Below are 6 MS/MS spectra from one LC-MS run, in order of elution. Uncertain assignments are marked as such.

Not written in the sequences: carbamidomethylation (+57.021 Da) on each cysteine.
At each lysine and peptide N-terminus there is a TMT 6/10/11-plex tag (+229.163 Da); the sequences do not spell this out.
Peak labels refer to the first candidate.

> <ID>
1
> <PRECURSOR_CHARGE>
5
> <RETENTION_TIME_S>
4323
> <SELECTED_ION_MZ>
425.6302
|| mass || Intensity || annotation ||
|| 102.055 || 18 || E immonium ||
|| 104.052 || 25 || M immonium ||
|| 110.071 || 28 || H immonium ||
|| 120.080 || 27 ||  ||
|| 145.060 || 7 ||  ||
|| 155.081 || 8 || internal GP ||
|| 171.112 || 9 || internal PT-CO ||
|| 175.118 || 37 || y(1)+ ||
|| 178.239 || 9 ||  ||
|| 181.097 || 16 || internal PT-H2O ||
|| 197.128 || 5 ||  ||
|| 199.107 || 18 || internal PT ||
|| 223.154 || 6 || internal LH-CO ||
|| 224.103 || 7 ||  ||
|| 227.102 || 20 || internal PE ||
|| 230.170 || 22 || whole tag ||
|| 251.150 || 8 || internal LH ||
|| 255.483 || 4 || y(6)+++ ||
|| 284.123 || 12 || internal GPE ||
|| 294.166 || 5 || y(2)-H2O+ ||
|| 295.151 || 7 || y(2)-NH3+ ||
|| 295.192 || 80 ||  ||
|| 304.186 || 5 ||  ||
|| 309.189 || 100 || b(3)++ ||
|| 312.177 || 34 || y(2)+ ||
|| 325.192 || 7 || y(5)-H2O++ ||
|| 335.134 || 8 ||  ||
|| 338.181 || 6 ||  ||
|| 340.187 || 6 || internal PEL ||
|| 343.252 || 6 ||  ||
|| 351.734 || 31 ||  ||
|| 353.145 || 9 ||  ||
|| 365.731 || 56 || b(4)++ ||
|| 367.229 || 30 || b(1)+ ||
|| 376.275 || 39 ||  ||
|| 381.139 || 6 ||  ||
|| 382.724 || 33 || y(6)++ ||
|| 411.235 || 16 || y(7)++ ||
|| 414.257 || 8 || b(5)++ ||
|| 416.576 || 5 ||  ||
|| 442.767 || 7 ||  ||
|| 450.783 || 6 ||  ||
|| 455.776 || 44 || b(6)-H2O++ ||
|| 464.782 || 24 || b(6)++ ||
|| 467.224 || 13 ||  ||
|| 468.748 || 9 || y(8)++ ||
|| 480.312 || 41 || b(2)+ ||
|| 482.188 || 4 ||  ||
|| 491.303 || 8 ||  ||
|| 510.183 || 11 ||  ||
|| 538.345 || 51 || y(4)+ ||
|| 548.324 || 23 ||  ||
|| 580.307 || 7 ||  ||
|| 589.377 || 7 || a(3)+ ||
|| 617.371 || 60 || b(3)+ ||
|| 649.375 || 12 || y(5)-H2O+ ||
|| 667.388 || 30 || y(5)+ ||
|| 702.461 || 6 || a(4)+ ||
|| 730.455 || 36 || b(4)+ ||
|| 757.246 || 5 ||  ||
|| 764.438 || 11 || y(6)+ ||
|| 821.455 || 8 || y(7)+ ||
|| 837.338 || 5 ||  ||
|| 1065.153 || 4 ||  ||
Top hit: HLHIPTMEN(deam)GPELIHR
Probability correct: 0.40
Runners-up: anything else, probability 0.60

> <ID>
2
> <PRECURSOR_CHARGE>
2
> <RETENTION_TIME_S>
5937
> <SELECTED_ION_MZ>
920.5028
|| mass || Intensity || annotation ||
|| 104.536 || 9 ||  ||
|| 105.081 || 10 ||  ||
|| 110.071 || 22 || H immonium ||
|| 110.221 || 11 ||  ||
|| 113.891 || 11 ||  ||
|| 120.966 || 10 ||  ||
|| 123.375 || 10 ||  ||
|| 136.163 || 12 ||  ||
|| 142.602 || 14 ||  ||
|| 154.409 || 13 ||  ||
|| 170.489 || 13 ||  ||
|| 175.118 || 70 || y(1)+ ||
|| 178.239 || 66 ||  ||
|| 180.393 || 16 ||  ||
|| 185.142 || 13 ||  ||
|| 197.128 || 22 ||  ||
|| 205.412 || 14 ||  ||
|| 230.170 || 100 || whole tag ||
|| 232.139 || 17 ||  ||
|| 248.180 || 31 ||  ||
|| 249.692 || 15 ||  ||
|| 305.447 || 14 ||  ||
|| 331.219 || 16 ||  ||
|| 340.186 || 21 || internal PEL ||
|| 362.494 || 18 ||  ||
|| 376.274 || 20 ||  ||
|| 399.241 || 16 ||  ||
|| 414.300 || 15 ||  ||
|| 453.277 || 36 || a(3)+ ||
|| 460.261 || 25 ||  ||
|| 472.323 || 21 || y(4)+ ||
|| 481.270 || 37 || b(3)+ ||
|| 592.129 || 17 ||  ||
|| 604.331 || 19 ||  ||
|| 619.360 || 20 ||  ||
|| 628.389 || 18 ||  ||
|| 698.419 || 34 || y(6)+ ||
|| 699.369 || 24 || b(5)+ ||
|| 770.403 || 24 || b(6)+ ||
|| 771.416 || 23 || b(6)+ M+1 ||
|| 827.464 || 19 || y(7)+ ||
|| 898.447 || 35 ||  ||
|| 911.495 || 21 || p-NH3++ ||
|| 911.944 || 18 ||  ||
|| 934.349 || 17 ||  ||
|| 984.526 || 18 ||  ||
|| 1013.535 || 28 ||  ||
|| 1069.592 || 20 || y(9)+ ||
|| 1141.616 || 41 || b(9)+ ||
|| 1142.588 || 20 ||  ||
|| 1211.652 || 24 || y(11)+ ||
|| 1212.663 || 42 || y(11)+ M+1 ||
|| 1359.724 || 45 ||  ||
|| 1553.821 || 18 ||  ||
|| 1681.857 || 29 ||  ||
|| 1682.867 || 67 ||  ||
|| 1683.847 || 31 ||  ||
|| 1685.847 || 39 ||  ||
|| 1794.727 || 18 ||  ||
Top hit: GGHFAALEEPELLAR at M+1
Probability correct: 0.99
Cleavages seen: 8 of 14; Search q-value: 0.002; Order taken from the database: G1-H3, L7-E8, P10-E11, L12-A14

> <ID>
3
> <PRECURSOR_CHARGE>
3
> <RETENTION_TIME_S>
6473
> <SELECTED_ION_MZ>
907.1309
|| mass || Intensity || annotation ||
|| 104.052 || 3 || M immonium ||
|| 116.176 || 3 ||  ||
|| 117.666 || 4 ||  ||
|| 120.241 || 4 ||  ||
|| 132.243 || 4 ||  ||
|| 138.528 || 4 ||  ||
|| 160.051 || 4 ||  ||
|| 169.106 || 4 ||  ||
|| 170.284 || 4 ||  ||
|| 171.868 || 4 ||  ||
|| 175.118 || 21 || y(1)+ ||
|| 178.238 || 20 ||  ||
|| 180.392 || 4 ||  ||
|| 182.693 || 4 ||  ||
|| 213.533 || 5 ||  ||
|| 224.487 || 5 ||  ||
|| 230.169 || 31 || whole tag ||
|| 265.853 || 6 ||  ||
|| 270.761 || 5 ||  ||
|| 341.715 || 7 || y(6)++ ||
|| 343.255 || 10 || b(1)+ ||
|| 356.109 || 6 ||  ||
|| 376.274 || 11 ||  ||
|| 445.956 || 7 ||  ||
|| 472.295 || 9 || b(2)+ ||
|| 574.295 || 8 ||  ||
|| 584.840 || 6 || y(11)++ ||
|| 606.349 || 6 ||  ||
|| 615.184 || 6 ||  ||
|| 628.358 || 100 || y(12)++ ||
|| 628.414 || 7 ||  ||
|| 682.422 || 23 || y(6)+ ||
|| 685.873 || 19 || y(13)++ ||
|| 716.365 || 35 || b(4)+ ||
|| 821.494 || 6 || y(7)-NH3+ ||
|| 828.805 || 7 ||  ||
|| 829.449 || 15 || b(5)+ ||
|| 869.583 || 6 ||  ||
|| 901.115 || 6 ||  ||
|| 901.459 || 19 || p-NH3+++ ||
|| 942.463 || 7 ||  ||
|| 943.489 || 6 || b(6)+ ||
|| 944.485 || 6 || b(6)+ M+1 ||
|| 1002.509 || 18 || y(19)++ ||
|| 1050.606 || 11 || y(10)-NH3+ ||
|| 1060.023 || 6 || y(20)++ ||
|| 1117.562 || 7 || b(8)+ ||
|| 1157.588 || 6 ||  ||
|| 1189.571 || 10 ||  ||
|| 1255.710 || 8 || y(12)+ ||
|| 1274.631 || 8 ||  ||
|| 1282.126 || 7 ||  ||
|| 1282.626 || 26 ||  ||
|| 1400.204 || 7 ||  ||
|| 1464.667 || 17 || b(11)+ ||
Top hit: LEEDINSSMTN(deam)STAASRPPVTLR
Probability correct: 0.40
Runners-up: anything else, probability 0.60

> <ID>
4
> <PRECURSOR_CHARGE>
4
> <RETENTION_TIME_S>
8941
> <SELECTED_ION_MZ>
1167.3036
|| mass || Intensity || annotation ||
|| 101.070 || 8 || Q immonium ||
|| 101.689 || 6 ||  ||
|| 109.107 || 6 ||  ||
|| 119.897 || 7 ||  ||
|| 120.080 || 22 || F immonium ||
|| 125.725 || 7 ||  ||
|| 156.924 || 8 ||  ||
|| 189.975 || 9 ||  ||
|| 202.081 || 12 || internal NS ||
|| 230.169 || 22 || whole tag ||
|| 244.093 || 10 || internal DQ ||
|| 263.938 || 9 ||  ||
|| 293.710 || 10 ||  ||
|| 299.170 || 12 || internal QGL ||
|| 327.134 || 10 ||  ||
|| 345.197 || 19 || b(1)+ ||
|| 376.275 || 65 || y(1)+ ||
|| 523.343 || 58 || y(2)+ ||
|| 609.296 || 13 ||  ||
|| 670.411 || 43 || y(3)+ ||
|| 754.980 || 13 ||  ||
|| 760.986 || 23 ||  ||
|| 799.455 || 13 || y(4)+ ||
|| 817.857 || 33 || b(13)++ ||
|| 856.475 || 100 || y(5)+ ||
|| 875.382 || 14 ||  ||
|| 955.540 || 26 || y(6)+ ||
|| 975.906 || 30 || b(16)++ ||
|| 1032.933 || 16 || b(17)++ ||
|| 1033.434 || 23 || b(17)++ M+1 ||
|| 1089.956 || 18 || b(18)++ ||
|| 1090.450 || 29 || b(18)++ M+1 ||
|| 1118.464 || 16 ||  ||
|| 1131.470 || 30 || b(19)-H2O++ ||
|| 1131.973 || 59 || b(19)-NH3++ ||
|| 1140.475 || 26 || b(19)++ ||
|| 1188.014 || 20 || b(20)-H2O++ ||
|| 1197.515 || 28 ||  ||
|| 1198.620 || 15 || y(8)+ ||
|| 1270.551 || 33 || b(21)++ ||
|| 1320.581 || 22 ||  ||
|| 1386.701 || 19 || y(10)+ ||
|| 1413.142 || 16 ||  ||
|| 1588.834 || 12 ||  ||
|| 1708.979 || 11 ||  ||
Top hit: DYGPRPDADSESDNSDNNTIFVQGLGEGVSTDQVGEFFK at M+1
Probability correct: 0.40
Runners-up: anything else, probability 0.60

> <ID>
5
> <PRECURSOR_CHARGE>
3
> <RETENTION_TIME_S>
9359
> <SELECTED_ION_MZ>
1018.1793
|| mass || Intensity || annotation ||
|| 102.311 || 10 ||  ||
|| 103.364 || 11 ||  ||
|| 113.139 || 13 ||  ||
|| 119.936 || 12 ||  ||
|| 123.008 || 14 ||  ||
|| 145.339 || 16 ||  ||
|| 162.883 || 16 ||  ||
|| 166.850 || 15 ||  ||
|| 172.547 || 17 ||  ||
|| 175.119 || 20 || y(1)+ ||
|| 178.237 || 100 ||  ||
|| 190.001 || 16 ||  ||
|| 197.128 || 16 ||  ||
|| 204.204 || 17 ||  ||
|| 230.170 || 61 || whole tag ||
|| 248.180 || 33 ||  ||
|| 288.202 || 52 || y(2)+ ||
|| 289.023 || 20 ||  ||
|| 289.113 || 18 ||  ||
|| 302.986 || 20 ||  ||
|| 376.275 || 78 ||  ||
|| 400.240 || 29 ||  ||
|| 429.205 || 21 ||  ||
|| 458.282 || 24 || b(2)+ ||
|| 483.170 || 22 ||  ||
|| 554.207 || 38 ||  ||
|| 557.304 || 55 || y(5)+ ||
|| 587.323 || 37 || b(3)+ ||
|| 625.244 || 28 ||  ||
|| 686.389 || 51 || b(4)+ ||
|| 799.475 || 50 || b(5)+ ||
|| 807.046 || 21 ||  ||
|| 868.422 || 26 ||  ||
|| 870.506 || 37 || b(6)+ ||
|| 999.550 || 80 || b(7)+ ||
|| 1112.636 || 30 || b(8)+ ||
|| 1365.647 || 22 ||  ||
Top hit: DLEVLAEIASSPAGQTDDAGPLDGPDLR at M+1
Probability correct: 0.70
Runners-up: DLEVLAEIASSPAGQ(deam)TDDAGPLDGPDLR, probability 0.20

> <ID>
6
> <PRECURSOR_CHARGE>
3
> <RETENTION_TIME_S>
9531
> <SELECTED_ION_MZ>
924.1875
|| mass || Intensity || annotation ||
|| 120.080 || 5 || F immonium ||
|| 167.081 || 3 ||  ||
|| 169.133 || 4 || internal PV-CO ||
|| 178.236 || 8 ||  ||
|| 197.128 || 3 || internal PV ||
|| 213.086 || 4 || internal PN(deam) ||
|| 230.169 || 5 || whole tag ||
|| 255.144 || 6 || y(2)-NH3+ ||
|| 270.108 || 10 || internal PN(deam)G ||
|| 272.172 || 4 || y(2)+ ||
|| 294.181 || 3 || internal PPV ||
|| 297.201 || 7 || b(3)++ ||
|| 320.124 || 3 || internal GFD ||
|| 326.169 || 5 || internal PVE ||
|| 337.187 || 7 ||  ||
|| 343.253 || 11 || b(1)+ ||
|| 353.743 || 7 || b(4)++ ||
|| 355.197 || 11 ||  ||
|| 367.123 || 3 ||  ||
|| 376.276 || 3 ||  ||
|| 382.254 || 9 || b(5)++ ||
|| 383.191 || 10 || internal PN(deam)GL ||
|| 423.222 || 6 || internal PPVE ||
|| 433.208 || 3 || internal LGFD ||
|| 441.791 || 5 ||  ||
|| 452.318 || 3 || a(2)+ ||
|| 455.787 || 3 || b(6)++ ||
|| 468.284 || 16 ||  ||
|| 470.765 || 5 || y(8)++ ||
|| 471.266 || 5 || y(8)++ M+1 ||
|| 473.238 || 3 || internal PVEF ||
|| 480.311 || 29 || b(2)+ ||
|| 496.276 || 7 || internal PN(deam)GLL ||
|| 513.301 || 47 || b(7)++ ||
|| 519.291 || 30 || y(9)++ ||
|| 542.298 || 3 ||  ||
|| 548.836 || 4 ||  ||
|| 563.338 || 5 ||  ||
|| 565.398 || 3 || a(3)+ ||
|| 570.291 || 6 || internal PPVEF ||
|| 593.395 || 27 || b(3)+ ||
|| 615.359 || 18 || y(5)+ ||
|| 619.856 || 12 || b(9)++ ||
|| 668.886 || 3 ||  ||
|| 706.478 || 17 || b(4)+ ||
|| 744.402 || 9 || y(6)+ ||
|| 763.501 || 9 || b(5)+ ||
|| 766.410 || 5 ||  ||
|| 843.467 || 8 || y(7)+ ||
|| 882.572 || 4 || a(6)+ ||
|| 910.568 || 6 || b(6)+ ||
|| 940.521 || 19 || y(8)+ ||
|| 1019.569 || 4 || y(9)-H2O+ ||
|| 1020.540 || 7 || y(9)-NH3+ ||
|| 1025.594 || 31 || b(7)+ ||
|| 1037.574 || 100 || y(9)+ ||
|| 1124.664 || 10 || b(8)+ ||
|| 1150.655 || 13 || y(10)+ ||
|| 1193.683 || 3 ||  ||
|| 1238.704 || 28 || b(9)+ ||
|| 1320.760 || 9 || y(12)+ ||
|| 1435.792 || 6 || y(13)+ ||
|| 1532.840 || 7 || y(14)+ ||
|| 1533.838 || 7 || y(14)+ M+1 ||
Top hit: LHLLGFDVNPN(deam)GLLPPVEFPVPR
Probability correct: 0.90
Cleavages seen: 18 of 22; Order taken from the database: G12-L13, F19-V21, P22-R23

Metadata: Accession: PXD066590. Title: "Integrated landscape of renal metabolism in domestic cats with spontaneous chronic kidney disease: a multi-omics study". organism=Felis catus. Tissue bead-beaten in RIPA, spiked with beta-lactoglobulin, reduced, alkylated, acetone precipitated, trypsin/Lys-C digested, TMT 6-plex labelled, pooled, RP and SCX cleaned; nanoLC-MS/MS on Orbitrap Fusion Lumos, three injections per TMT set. Sample conditions: material: kidney cortex. Proteins were digested with trypsin. The peptides were measured on Orbitrap Fusion Lumos.